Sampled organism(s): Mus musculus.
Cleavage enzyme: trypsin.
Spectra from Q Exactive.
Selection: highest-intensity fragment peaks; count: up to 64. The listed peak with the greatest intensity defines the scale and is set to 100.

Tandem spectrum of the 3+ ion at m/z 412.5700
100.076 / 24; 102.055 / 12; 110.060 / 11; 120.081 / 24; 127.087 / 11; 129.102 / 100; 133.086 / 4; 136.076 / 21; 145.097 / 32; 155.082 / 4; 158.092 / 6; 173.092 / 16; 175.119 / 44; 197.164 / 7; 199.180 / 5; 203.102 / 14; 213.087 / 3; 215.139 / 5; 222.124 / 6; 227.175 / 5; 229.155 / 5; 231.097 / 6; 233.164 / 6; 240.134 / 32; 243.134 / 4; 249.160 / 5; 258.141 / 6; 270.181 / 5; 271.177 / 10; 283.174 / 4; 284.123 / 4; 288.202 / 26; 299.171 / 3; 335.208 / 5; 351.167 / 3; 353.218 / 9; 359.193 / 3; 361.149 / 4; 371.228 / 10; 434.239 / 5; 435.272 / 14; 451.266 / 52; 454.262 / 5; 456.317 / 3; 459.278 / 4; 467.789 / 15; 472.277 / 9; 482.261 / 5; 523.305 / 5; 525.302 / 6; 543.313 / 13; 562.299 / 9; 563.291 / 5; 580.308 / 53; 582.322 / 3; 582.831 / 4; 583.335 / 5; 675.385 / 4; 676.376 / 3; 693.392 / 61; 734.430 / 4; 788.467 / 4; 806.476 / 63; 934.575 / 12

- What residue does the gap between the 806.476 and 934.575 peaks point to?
  The interval measures 128.099 and matches lysine (K), residue mass 128.095.

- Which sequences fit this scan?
  ATEKLLEYLR
Est. probability: 99%
Other possibilities: n/a

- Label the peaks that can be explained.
  175.12 y1 +R
288.20 y2 +L
451.27 y3 +Y
580.31 y4 +E
693.39 y5 +L
806.48 y6 +L
934.58 y7 +K
467.79 y7 2+
582.83 y9 2+ +TE
173.09 b2 +AT
543.31 b5 +EKL
158.09 y1-NH3
271.18 y2-NH3
434.24 y3-NH3
562.30 y4-H2O
675.39 y5-H2O
788.47 y6-H2O
459.28 y7-NH3 2+
523.31 y8-H2O 2+
155.08 b2-H2O
284.12 b3-H2O
525.30 b5-H2O
145.10 a2
199.18 int. LL-CO
203.10 int. TE-CO
213.09 int. TE-H2O
215.14 int. LE-CO
227.18 int. LL
231.10 int. TE
243.13 int. LE
353.22 int. EKL-H2O
359.19 int. TEK
371.23 int. EKL
472.28 int. TEKL
102.06 imm(E)
136.08 imm(Y)
583.34 y9 2+ isotope